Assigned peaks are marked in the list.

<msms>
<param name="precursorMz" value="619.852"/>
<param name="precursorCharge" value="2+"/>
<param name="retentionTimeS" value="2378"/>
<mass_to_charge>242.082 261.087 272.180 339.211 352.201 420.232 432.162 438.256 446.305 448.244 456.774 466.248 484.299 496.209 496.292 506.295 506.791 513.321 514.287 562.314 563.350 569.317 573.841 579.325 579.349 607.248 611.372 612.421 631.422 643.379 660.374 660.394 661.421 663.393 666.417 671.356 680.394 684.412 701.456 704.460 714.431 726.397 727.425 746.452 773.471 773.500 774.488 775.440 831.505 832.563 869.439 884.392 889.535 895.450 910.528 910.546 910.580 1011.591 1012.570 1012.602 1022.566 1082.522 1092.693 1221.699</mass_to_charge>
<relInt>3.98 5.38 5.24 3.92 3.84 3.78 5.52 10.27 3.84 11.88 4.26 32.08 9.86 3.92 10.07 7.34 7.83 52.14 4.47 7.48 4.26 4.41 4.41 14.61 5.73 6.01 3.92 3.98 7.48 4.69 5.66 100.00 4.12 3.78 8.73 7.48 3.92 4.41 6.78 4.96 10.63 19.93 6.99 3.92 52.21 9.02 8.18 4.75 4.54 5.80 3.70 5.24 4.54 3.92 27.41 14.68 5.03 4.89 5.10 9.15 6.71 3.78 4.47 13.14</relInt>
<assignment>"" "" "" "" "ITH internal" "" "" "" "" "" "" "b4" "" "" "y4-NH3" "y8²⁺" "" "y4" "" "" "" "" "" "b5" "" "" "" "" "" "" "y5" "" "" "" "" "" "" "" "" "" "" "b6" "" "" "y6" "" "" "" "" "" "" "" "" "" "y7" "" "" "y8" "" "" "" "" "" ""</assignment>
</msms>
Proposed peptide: (+57.02)-GITHLFPIQR (confidence 45%); or something else (confidence 55%)
Observed mass: 1237.689 Da

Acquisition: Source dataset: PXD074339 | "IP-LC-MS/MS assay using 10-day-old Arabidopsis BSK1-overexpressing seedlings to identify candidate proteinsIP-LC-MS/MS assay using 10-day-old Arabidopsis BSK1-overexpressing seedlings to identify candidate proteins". The analysed material came from Arabidopsis thaliana. Conditions of this sample: material: seedlings; time: 10 days; extract: anti-GFP immunoprecipitation. The digestion used trypsin. Note that the data were acquired on timsTOF Pro with CID fragmentation.